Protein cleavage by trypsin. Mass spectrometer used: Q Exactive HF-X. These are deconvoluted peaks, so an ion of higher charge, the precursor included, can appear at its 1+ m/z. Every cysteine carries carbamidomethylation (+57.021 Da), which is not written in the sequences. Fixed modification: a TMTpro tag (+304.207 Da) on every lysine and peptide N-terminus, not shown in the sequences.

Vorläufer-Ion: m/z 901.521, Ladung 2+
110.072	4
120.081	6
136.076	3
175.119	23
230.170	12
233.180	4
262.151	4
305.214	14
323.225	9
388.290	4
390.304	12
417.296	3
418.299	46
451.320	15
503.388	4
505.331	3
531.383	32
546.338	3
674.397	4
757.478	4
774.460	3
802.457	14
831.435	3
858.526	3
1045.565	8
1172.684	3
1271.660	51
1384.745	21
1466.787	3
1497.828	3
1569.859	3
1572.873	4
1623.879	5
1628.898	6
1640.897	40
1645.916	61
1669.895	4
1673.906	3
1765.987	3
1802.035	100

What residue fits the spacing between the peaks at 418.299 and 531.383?
Delta = 113.084; match: leucine or isoleucine (L/I) (residue mass 113.084).

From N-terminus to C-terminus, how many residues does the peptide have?
Number of residues: 13.

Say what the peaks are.
y1 +R	175.119
y7	831.435
y9 +TI	1045.565
y11 +PE	1271.660
y12 +L	1384.745
b1 +L	418.299
b2 +L	531.383
b4 +PE	757.478
b5 +T	858.526
b8 +INS	1172.684
a1	390.304
a2	503.388
precursor	1802.035
cleaved tag	305.214

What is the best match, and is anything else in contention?
  LLPETINSINLDR (99%)

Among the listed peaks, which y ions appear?
y1, y7, y9, y11 and y12.

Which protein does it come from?
Cytoskeleton-associated protein 5 isoform X1 (CKAP5, A0A9F5IZQ9), residues 1741 to 1753.